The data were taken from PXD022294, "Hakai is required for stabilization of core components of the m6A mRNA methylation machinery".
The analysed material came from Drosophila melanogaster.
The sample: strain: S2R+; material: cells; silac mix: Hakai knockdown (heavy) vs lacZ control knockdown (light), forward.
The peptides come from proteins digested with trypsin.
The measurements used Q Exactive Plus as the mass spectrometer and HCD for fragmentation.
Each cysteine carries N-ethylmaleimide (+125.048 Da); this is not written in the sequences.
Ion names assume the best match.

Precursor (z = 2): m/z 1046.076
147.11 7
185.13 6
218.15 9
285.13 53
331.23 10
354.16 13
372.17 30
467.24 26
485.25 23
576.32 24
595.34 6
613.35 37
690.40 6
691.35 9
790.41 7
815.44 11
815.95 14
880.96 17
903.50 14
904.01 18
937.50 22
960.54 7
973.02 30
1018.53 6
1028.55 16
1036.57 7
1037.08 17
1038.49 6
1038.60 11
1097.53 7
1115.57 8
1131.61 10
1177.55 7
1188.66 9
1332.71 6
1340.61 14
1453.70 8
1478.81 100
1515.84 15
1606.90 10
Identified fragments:
y1 +K 147.11
y2 +A 218.15
y3 +L 331.23
y5 +NM 576.32
y6 +D 691.35
y7 +V 790.41
y8 +I 903.50
y9 +D 1018.53
y10 +L 1131.61
y13 +PHL 1478.81
y14 +K 1606.90
y16^2+ +SL 904.01
b2 +FH 285.13
b3 +S 372.17
b4 +L 485.25
b5 +K 613.35
b8 +PHL 960.54
b10 +LD 1188.66
b13 +IVD 1515.84
b14^2+ +N 815.44
b15^2+ +M 880.96
b16^2+ +L 937.50
b17^2+ +A 973.02
b3-H2O 354.16
b4-H2O 467.24
b5-H2O 595.34
parent-H2O^2+ 1037.08
int(LA) 185.13
b14^2+ iso1 815.95
Ranked matches:
* FHSLKPHLLDIVDNMLAK | 99%
Calculated mass: 2090.1347 Da
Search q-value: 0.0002
Protein match: AT21416p (Past1, Q8T8W3)
Position in protein: 374-391
Protein's organism: Drosophila melanogaster
Stretches of unproven order: F1-H2, P6-L8